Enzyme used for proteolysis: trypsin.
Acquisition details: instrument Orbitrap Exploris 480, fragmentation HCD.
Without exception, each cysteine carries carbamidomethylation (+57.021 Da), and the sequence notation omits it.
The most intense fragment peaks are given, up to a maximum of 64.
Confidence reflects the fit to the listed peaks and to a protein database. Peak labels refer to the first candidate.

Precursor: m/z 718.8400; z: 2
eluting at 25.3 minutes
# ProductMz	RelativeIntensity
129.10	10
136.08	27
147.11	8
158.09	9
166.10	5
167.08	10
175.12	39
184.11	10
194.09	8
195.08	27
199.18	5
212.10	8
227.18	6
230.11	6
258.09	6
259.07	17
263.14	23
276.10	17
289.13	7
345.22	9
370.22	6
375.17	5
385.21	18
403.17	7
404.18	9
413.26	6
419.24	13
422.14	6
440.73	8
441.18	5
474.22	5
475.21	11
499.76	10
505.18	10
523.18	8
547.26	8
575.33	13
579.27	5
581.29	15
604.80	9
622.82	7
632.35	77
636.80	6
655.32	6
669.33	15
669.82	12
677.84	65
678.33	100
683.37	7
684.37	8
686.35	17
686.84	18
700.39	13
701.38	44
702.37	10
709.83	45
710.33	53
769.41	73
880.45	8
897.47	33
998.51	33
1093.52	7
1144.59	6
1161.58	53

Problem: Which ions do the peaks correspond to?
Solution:
y2+ +PF 263.14
y3+ +R 419.24
y5+ +GV 575.33
y6+ +G 632.35
y7+ +H 769.41
y7++ 385.21
y8+ +Q 897.47
y9+ +T 998.51
y9++ 499.76
y10+ +Y 1161.58
y10++ 581.29
b2+ +QM[Oxidation] 276.10
b6++ 403.17
y8-NH3+ 880.45
y8-NH3++ 440.73
b2-CH4SO+ 212.10
b2-H2O+ 258.09
b2-NH3+ 259.07
b3-CH4SO+ 375.17
b3-NH3+ 422.14
b4-NH3+ 523.18
b10-NH3++ 579.27
precursor-CH4SO++ 686.84
precursor-H2O++ 709.83
precursor-NH3++ 710.33
int(TQ) 230.11
int(GGVR) 370.22
imm Y 136.08

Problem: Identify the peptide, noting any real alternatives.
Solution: QM[Oxidation]YTQHGGVRPF, secure

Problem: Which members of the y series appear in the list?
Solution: y2, y3, y5, y6, y7, y8, y9 and y10.